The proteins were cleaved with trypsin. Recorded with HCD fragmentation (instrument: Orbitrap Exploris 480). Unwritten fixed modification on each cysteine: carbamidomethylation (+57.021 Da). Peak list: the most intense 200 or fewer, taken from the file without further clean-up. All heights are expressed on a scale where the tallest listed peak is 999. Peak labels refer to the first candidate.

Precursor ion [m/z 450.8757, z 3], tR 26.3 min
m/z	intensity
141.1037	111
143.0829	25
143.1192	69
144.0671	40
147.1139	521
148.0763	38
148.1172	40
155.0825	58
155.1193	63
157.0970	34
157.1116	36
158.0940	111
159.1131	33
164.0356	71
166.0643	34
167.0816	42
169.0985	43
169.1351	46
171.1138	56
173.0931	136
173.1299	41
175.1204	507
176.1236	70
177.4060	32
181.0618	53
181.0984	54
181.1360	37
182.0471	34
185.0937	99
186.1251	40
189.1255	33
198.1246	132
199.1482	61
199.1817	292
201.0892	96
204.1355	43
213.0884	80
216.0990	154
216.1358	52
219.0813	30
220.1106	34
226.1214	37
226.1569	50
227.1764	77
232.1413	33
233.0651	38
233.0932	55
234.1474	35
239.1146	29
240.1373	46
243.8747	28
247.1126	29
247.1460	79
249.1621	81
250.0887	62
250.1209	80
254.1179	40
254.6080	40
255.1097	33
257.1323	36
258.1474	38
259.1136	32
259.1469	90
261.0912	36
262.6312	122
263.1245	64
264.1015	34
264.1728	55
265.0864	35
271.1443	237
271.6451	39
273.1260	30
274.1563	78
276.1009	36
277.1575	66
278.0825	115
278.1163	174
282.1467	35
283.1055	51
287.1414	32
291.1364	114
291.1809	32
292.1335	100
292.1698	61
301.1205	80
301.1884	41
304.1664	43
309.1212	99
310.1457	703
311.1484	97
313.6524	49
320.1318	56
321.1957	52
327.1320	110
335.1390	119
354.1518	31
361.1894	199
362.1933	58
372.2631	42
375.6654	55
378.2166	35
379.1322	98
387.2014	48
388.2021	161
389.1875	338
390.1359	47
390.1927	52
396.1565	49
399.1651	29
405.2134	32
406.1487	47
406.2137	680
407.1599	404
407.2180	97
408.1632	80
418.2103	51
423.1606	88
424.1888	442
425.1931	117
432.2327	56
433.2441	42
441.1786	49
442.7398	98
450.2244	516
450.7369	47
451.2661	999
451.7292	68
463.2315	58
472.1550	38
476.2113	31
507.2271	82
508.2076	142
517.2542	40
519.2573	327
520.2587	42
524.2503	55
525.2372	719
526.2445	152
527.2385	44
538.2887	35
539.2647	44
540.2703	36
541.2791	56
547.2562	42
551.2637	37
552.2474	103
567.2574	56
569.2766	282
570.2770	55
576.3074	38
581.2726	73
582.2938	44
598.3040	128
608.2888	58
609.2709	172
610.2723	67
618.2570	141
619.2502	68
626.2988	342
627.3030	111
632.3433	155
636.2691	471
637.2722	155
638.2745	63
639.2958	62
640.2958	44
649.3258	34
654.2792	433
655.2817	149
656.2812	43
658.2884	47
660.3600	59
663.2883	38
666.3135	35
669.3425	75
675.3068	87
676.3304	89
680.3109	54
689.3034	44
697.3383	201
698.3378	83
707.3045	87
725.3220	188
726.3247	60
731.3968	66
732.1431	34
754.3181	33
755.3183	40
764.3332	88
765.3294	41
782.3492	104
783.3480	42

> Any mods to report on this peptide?
Yes, namely dioxidation on M10.

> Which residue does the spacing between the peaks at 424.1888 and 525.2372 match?
Here the gap is 101.0484, a match for threonine (T) with its residue mass of 101.0477.

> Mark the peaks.
147.1139 y1 +K, 310.1457 y2 +M(+31.99), 424.1888 y3 +N, 525.2372 y4 +T, 263.1245 y4++, 654.2792 y5 +E, 725.3220 y6 +A, 782.3492 y7 +G, 292.1698 b2 +KY, 406.2137 b3 +N, 569.2766 b4 +Y, 626.2988 b5 +G, 313.6524 b5++, 697.3383 b6 +A, 292.1335 y2-H2O, 407.1599 y3-NH3, 507.2271 y4-H2O, 508.2076 y4-NH3, 254.1179 y4-H2O++, 254.6080 y4-NH3++, 636.2691 y5-H2O, 707.3045 y6-H2O, 354.1518 y6-H2O++, 764.3332 y7-H2O, 274.1563 b2-H2O, 388.2021 b3-H2O, 389.1875 b3-NH3, 551.2637 b4-H2O, 552.2474 b4-NH3, 608.2888 b5-H2O, 609.2709 b5-NH3, 680.3109 b6-NH3, 264.1728 a2, 378.2166 a3, 541.2791 a4, 598.3040 a5, 669.3425 a6, 173.0931 int AE-CO, 201.0892 int AE, 216.0990 int TN, 250.0887 int NM(+31.99)-CO, 250.1209 int YN-CO, 278.0825 int NM(+31.99), 278.1163 int YN, 335.1390 int NYG, 379.1322 int TNM(+31.99), 441.1786 int YNY, 148.1172 y1 iso1, 311.1484 y2 iso1, 390.1927 b3-NH3 iso1, 407.2180 b3 iso1, 408.1632 y3-NH3 iso1, 425.1931 y3 iso1, 526.2445 y4 iso1, 570.2770 b4 iso1, 610.2723 b5-NH3 iso1, 627.3030 b5 iso1, 637.2722 y5-H2O iso1, 638.2745 y5-H2O iso2, 655.2817 y5 iso1, 656.2812 y5 iso2, 698.3378 b6 iso1, 726.3247 y6 iso1, 783.3480 y7 iso1

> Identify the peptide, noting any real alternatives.
  KYNYGAETNM(+31.99)K (confidence 0.90)